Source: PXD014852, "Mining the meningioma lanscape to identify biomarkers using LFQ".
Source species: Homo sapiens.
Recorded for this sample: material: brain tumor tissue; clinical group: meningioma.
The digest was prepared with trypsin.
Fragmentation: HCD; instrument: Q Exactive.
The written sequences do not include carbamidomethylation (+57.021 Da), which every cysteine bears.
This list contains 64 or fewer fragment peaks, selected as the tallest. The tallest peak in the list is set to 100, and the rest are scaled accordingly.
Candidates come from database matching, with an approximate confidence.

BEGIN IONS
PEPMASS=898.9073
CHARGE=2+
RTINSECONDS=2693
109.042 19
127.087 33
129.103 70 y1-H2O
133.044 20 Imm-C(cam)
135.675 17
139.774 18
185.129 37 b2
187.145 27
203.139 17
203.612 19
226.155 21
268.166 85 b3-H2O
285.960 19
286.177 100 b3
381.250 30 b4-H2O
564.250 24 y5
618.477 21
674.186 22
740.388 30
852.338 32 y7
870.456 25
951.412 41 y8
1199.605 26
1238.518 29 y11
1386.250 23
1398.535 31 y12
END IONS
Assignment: LATLCSAEVCQCAEGK (confidence 0.90)
PTMs: only the fixed ones | Precursor error: +5.4 ppm | Matched intensity: 60% | Bonds covered: 7 of 15 | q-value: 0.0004 | Specificity: one end was not made by the enzyme | Order not shown by the fragments: L1-A2, S6-E8, C10-Q11, C12-K16